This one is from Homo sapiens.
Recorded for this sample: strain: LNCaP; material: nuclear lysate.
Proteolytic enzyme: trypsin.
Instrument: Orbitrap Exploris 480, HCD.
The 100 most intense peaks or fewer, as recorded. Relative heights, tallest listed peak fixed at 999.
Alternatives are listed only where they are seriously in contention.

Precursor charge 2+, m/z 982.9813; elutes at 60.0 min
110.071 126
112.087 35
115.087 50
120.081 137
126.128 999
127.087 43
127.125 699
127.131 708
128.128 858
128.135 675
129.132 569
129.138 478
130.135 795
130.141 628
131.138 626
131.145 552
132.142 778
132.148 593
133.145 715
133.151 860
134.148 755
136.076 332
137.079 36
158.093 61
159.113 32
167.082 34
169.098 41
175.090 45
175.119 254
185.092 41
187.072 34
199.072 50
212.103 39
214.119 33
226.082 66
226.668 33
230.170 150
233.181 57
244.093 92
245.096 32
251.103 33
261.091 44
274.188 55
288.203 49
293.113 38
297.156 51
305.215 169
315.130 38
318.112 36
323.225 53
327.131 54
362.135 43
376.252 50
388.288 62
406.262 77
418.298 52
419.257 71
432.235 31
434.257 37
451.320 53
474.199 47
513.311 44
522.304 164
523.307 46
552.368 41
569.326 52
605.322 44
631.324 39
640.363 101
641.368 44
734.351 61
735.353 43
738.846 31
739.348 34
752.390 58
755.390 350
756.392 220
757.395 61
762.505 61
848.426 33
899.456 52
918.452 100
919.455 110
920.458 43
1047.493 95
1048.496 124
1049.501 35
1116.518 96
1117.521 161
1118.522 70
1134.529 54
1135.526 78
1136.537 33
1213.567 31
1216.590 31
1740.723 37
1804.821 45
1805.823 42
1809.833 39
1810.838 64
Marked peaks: 175.119 (y_1), 522.304 (y_4), 848.426 (y_7), 1213.567 (y_10), 419.257 (b_1), 605.322 (b_3), 752.390 (b_4), 899.456 (b_5), 1117.521 (b_7), 158.093 (y_1-NH3), 734.351 (y_6-NH3), 1048.496 (y_9-H2O), 327.131 (internal-PND), 474.199 (internal-PNDF), 112.087 (immonium R-NH3), 120.081 (immonium F), 305.215 (whole tag), 126.128 (reporter), 127.125 (reporter), 127.131 (reporter), 128.128 (reporter), 128.135 (reporter), 129.132 (reporter), 129.138 (reporter), 130.135 (reporter), 130.141 (reporter), 131.138 (reporter), 131.145 (reporter), 132.142 (reporter), 132.148 (reporter), 133.145 (reporter), 133.151 (reporter), 134.148 (reporter), 523.307 (y_4 M+1), 735.353 (y_6-NH3 M+1), 1049.501 (y_9-H2O M+1), 1118.522 (b_7 M+1)
Plausible peptides:
* (tmtpro)-NGEFFMSPNDFVTR: 0.98
Mods: a TMTpro tag on the N-terminus
Precursor error: +2.9 ppm
Backbone bonds with an ion: 7 of 13
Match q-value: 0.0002
Protein match: Electrogenic aspartate/glutamate antiporter SLC25A13, mitochondrial (SLC25A13, Q9UJS0)
Residues: 30-43
Protein's organism: Homo sapiens
Observed mass: 1963.948 Da